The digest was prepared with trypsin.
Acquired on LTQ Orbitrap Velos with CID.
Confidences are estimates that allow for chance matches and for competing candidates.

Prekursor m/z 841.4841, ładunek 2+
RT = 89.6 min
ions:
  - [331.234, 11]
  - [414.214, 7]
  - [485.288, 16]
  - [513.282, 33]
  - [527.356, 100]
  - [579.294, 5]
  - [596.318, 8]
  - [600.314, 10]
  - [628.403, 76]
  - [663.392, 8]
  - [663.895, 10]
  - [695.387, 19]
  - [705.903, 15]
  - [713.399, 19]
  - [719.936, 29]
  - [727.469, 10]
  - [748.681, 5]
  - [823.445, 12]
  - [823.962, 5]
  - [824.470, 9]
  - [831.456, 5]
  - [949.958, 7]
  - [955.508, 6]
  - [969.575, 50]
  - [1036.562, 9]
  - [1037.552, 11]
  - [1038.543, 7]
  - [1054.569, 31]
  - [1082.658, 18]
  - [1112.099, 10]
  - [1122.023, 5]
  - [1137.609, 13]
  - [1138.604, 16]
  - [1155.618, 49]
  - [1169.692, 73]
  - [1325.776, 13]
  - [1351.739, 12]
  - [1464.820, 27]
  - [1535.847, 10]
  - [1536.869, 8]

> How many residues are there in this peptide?
16 residues in total.

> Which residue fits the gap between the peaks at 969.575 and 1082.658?
Difference 113.083, in line with leucine or isoleucine (L/I) (residue mass 113.084).

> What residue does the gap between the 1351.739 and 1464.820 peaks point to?
The spacing of 113.081 matches leucine or isoleucine (L/I), whose residue mass is 113.084.

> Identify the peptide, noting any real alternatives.
1. GWLGVSIQNVTPVIAK (99%)

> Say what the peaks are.
y3 331.234; y5 527.356; y6 628.403; y7 727.469; y9 969.575; y9²⁺ 485.288; y10 1082.658; y11 1169.692; y13 1325.776; y13²⁺ 663.392; y14²⁺ 719.936; b4 414.214; b5 513.282; b6 600.314; b7 713.399; b9 955.508; b10 1054.569; b11 1155.618; b13 1351.739; b14 1464.820; b15 1535.847; b7-H2O 695.387; b8-H2O 823.445; b10-H2O 1036.562; b11-H2O 1137.609; y13²⁺ 13C 663.895; b11-H2O 13C 1138.604